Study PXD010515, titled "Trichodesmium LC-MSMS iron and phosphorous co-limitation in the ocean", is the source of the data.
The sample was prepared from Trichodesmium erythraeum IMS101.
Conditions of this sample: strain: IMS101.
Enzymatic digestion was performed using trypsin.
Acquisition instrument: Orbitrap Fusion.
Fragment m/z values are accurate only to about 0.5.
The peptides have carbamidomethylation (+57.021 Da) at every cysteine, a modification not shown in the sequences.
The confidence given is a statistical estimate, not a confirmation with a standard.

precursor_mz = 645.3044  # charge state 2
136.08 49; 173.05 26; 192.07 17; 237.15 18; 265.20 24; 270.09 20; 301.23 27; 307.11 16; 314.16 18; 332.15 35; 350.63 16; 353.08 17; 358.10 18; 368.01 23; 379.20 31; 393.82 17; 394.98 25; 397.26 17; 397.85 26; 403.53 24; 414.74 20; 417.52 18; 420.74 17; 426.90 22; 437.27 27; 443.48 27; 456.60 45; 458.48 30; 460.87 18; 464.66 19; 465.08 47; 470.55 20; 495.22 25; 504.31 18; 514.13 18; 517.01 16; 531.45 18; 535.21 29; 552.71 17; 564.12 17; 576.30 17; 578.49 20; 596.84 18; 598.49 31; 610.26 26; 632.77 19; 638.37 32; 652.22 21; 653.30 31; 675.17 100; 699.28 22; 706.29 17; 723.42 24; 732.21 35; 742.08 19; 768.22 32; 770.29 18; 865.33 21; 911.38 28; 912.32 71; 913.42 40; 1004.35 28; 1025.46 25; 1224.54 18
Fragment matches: y3 +QGK = 332.15, y4 +Y = 495.22, y6 +GT = 653.30, y7 +N[+0.9840] = 768.22, y9 +SG = 912.32, y9^2+ = 456.60, y10 +L = 1025.46, b2 +YT = 265.20, b4 +LS = 465.08, y3-H2O = 314.16, a2 = 237.15, a4 = 437.27, y10-H2O^2+ or b5-H2O = 504.31, y9 isotope = 913.42
Top hit: YTLSGN[+0.9840]GTYQGK, almost certain
Modifications: deamidation on N6; Formula: C56H84N14O21; Bonds covered: 7 of 11; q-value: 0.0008; Protein match: Stress protein (Tery_5053, Q10UW4); Location: 152-163; Neutral mass: 1288.594 Da